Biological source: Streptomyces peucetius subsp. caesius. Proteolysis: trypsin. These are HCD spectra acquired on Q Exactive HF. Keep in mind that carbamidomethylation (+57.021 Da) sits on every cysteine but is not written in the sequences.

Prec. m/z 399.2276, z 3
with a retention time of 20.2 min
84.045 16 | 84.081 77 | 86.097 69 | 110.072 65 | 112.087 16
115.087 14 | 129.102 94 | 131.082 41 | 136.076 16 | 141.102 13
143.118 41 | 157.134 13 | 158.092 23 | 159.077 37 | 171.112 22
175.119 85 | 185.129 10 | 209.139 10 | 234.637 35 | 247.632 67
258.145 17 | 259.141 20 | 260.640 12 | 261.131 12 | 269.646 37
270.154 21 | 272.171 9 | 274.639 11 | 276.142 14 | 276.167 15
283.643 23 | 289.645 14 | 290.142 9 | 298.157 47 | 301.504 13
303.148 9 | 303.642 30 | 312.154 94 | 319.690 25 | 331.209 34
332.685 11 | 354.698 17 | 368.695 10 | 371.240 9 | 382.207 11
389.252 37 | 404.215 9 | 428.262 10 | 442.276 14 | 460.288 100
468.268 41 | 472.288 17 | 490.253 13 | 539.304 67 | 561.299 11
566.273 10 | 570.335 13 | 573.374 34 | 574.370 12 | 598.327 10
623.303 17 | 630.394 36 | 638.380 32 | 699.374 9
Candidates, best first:
1. TGRNHGLAITR, near certain
Modified residues: none
Formula: C49H86N20O15
Theoretical neutral mass: 1194.6582 Da
Error: +2.4 ppm
Intensity explained: 54%
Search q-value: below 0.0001
Source protein: Methionyl-tRNA formyltransferase (OGH68_30800, A0ABY6IEU9)
Measured neutral mass: 1194.661 Da
Residues the ladder does not order: T1-G2, N4-H5
Interpreted peaks: immonium L/I (86.097), immonium H (110.072), immonium R-NH3 (112.087), a2 (131.082), int(GL-CO) (143.118), int(LA-CO) (157.134), b3++ (158.092), b2 (159.077), int(GL) (171.112), y1 (175.119), int(LA) (185.129), y2-NH3 (259.141), b5-H2O++ (274.639), y2 (276.167), b5++ (283.643), b6-H2O++ (303.148), b6-NH3++ (303.642), b6++ (312.154), b7++ (368.695), y3-H2O (371.240), y3 (389.252), b8++ (404.215), y4-H2O (442.276), y4 (460.288), y10-NH3++ (539.304), y5 (573.374), b6 (623.303), y6 (630.394)